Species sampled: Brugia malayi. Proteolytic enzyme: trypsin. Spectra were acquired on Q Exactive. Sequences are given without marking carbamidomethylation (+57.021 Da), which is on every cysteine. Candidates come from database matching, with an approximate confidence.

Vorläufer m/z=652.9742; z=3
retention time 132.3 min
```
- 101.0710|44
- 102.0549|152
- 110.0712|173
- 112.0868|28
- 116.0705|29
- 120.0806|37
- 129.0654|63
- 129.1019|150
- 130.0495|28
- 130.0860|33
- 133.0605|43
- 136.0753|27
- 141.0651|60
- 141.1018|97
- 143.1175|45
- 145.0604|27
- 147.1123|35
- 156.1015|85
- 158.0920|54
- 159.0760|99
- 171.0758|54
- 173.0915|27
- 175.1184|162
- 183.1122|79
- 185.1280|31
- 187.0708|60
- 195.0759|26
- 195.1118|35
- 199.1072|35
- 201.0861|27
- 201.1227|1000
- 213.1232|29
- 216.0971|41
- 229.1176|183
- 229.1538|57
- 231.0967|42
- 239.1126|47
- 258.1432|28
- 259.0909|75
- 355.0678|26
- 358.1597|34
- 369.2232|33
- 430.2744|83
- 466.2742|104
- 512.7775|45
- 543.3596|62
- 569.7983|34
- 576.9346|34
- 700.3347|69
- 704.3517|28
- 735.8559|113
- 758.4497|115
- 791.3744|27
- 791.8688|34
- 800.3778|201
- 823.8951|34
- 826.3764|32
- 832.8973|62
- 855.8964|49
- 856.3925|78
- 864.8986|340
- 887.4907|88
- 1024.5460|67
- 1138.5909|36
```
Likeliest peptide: DIEEANM[Oxidation]NHESQLAALR
Reliability: secure, 99%
Modified residues: oxidation on M7
Monoisotopic mass: 1955.9007 Da
Intensity explained: 70%
Neutral mass: 1955.901 Da
Fragment annotation:
201.1227: a2
864.8986: y15^2
800.3778: y14^2
229.1176: b2
110.0712: Imm-H
175.1184: y1
102.0549: Imm-E
758.4497: y7
735.8559: y13^2
887.4907: y8
430.2744: y4
856.3925: y15-NH3^2
259.0909: int EE
700.3347: y12^2
1024.5460: y9
832.8973: y15-CH4SO^2
543.3596: y5
158.0920: y1-NH3
855.8964: y15-H2O^2
512.7775: y9^2
101.0710: Imm-Q
231.0967: int EE-CO
216.0971: int SQ
1138.5909: y10
576.9346: y15^3
358.1597: b3
569.7983: y10^2
791.8688: y14-NH3^2
185.1280: int LA
112.0868: Imm-R-NH3
791.3744: y14-H2O^2
173.0915: int EA-CO
201.0861: int EA